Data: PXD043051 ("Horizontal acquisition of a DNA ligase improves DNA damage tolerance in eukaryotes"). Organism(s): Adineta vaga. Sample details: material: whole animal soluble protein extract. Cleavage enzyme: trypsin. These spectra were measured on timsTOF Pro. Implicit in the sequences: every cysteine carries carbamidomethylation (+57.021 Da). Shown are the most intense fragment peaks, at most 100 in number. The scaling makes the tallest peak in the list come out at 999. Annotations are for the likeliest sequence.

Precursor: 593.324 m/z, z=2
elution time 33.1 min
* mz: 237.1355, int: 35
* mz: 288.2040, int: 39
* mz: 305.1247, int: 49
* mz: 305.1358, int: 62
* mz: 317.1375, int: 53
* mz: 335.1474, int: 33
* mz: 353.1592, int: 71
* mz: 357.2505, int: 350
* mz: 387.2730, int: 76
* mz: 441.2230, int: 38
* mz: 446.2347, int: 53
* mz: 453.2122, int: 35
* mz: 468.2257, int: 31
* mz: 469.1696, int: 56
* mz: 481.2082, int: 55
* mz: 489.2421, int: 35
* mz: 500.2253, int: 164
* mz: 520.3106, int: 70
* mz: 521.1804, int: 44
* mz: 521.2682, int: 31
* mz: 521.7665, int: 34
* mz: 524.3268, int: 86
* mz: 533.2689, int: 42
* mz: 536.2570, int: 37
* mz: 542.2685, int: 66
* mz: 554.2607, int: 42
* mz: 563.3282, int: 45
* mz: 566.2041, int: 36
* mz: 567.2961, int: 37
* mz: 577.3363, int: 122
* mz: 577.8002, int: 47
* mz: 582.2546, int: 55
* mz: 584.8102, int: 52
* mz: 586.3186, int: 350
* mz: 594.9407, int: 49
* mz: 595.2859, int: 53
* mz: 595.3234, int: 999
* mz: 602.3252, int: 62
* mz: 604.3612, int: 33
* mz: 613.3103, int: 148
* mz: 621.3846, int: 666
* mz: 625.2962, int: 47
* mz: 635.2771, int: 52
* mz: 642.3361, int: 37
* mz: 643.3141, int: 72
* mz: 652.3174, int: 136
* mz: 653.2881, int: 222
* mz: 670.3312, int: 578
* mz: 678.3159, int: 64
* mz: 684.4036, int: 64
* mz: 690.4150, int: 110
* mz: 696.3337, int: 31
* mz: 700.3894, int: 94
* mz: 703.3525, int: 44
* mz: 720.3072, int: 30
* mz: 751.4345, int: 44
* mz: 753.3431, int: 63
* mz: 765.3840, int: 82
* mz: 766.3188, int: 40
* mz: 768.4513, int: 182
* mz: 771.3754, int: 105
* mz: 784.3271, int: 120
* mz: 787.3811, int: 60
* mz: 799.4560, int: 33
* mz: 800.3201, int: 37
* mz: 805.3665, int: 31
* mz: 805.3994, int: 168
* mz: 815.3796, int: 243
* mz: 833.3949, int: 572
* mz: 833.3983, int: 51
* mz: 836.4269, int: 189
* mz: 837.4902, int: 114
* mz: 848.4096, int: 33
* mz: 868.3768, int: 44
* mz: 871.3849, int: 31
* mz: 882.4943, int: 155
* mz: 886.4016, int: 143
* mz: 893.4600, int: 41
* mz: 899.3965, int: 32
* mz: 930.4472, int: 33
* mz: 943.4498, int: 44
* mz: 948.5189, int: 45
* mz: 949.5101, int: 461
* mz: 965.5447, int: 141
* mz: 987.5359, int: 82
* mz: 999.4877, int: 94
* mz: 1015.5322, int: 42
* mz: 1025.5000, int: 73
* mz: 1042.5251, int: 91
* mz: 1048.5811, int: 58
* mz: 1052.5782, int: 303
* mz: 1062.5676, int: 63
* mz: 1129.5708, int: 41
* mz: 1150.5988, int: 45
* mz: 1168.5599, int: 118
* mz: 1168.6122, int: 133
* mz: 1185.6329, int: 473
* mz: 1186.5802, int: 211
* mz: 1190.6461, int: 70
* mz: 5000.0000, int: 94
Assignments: 489.2421 (y4); 602.3252 (y5 +L); 765.3840 (y6 +Y); 836.4269 (y7 +A); 949.5101 (y8 +I); 1048.5811 (y9 +V); 237.1355 (b2 +HV); 584.8102 (prec-NH3++); 1185.6329 (prec)
Call: HVIAYLEANR
Estimated confidence: 0.90
Formula: C53H84N16O15; Theoretical neutral mass: 1184.6302 Da; Intensity explained: 13%; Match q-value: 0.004; Neutral mass: 1184.633 Da